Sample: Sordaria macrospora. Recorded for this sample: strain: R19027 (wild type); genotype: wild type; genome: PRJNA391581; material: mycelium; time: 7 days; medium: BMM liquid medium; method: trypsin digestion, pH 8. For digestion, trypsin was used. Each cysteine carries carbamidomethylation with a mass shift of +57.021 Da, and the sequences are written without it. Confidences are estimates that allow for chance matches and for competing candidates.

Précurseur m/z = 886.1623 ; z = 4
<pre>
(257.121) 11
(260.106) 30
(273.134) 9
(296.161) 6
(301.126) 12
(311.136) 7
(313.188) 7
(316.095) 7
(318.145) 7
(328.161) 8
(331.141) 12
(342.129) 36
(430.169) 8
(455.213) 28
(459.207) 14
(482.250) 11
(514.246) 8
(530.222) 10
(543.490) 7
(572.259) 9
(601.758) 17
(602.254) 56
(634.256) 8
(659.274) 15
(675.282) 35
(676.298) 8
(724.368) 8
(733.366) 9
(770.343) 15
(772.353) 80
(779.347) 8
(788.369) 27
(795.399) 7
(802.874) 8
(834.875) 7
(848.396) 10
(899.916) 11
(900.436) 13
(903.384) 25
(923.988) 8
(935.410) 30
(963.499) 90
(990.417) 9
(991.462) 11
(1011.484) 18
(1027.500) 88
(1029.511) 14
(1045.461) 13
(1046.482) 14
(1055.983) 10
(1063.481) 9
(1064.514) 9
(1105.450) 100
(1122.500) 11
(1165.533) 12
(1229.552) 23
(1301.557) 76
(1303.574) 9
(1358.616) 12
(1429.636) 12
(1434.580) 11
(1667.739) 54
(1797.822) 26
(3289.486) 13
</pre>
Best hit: DPEIM[Oxidation]GIMSDPVMQAILQQAQSDPAALSEHM[Oxidation]R
Estimated confidence: 0.90
Runners-up: -
Elemental formula: C147H241N41O52S4 | Calculated mass: 3540.6357 Da | Error: -4.4 ppm | Explained intensity: 70% | From protein: STI1 domain-containing protein (SMACR_01394, A0A8S8ZUE7) | Residues: 524-555
Explained peaks:
<pre>
(257.121) 11 int(QQ)
(260.106) 30 int(MQ)
(273.134) 9 ?
(296.161) 6 ?
(301.126) 12 ?
(311.136) 7 ?
(313.188) 7 int(QAI)
(316.095) 7 ?
(318.145) 7 int(IM[Oxidation]G)
(328.161) 8 int(QQA)
(331.141) 12 int(MQA)
(342.129) 36 b3
(430.169) 8 ?
(455.213) 28 b4
(459.207) 14 y3
(482.250) 11 y9-CH4SO++
(514.246) 8 y9++
(530.222) 10 ?
(543.490) 7 ?
(572.259) 9 ?
(601.758) 17 ?
(602.254) 56 b5
(634.256) 8 ?
(659.274) 15 b6
(675.282) 35 y5
(676.298) 8 ?
(724.368) 8 y6-CH4SO
(733.366) 9 ?
(770.343) 15 y14-NH3++
(772.353) 80 b7
(779.347) 8 ?
(788.369) 27 y6
(795.399) 7 ?
(802.874) 8 ?
(834.875) 7 ?
(848.396) 10 ?
(899.916) 11 ?
(900.436) 13 ?
(903.384) 25 b8
(923.988) 8 ?
(935.410) 30 ?
(963.499) 90 y9-CH4SO
(990.417) 9 b9
(991.462) 11 ?
(1011.484) 18 ?
(1027.500) 88 y9
(1029.511) 14 ?
(1045.461) 13 ?
(1046.482) 14 ?
(1055.983) 10 ?
(1063.481) 9 ?
(1064.514) 9 ?
(1105.450) 100 b10
(1122.500) 11 ?
(1165.533) 12 ?
(1229.552) 23 y11
(1301.557) 76 b12
(1303.574) 9 ?
(1358.616) 12 ?
(1429.636) 12 ?
(1434.580) 11 ?
(1667.739) 54 y15-NH3
(1797.822) 26 y16
(3289.486) 13 ?
</pre>